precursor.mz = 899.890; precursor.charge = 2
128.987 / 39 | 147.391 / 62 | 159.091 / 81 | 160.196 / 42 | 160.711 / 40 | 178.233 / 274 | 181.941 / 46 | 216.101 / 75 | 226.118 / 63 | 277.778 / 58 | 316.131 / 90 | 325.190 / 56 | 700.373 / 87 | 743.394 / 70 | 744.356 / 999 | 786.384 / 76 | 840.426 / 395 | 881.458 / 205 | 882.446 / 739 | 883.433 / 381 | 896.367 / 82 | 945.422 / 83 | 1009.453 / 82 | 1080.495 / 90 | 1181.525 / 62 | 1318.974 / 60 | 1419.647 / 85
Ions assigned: 896.367 (y7); 1009.453 (y8); 1080.495 (y9); 1181.525 (y10); 316.131 (b2); 159.091 (imm(W))
Candidate sequences:
1. WESSQTALLDM[+15.9949]C[+57.0215]GER (90%)
Modifications: oxidation on M11 and carbamidomethylation on C12 | Bond coverage: 5 of 14 | From protein: Gamma-taxilin (LOC113499300, A0A7E5W4D6) | Location: 320-334 | Taxon: Trichoplusia ni

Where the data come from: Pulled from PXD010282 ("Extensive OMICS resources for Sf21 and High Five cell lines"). The study's record names Spodoptera frugiperda and Trichoplusia ni. Experimental condition: strain: High Five; material: cells; extract: tryptic peptides, high pH reversed-phase prefractionated; method: MaxQuant Andromeda peak list, HCD FTMS. Enzyme: trypsin. These are deconvoluted peaks, so an ion of higher charge, the precursor included, can appear at its 1+ m/z.